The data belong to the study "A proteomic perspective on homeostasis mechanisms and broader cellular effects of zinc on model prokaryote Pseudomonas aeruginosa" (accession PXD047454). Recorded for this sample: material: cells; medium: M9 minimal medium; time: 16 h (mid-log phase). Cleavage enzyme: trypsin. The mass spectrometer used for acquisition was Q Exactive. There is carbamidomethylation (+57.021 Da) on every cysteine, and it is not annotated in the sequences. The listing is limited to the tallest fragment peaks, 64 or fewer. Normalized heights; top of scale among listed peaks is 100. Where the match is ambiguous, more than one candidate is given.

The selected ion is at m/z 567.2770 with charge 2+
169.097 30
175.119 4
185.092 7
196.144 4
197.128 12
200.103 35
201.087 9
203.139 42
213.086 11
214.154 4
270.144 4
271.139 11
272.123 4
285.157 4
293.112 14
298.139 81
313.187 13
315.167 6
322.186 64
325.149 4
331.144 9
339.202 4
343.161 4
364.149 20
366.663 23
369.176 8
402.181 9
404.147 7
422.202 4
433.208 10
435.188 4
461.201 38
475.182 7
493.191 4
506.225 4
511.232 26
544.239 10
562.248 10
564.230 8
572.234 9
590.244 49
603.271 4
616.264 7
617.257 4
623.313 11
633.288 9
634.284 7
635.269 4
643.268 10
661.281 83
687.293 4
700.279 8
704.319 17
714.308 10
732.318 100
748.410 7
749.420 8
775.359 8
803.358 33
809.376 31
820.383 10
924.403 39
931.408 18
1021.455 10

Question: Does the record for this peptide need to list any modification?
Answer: None to report.

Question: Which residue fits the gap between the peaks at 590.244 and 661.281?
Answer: Measured gap 71.037 versus residue mass 71.037: a match to alanine (A).

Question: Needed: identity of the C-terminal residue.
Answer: A = alanine.

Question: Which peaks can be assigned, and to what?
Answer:
203.139 → y2
169.097 → b2
298.139 → b3
461.201 → b4
590.244 → b5
661.281 → b6
732.318 → b7
803.358 → b8
931.408 → b9
313.187 → y3-H2O
572.234 → b5-H2O
643.268 → b6-H2O
714.308 → b7-H2O
270.144 → a3
433.208 → a4
562.248 → a5
633.288 → a6
704.319 → a7
775.359 → a8
200.103 → AQ internal
201.087 → AE internal
271.139 → AAQ internal
272.123 → EAA internal
293.112 → EY internal
343.161 → EAAA internal
364.149 → AEY internal
435.188 → YEAA internal
493.191 → AEYE internal

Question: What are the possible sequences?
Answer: PAEYEAAAQIA
Match confidence: high, 99%

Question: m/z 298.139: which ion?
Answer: That peak, m/z 298.139, is b3: the first 3 residues (PAE), charge 1+.